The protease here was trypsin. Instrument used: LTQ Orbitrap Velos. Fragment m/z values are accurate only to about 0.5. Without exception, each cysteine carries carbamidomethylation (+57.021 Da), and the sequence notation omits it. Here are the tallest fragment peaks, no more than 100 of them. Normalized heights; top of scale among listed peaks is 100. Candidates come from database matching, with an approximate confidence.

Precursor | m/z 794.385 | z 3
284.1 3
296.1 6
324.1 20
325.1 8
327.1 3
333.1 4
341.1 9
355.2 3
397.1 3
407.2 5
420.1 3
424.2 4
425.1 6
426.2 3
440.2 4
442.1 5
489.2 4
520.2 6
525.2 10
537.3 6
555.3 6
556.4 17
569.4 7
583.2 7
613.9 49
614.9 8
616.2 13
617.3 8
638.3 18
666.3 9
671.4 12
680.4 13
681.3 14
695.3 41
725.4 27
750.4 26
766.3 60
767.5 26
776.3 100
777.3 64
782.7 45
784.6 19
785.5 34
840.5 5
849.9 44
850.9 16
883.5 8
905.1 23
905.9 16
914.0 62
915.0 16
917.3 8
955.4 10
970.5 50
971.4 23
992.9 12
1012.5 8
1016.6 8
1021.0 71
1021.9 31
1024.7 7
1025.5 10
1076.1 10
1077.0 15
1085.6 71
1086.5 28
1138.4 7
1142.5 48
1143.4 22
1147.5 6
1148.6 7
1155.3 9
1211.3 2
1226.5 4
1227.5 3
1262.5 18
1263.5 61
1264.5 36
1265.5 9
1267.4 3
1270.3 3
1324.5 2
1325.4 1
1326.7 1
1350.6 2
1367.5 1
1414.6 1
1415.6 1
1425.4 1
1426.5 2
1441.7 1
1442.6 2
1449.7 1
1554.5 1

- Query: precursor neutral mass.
  Multiplying (m/z − 1.00728) by 3 gives a neutral mass of 2380.133 Da.

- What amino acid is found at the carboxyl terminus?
  Lysine, symbol K.

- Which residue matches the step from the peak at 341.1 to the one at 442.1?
  Taking the difference yields 101.0, in agreement with threonine (T), residue mass 101.0.

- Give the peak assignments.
    324.1 b3-17
  333.1 y2
  341.1 b3
  424.2 b4-18
  425.1 b4-17
  442.1 b4
  537.3 b5-18
  555.3 b5
  556.4 y8(2+)
  569.4 b10-18(2+)
  613.9 y9(2+)
  616.2 y4
  666.3 b6-17
  671.4 y10(2+)
  681.3 y16(3+)
  840.5 y6-18
  849.9 y13(2+)
  883.5 b15(2+) or a8
  905.1 y14-18(2+)
  914.0 y14(2+)
  955.4 y7
  970.5 y15(2+)
  1021.0 y16(2+)
  1085.6 y17(2+)
  1142.5 y18(2+)
  1155.3 b10
  1226.5 y9
  1227.5 y9 M+1
  1270.3 b11

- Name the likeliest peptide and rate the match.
  PNETLQVEEDDRPELPWWK, firm, 99%

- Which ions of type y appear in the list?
  y2, y4, y7, y8, y9, y10, y13, y14, y15, y16, y17 and y18.

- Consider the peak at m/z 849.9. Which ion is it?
  The annotation at m/z 849.9 is y13(2+), which stands for the last 13 residues (VEEDDRPELPWWK), charge 2+.

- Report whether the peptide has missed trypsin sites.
  Missed cleavages: none.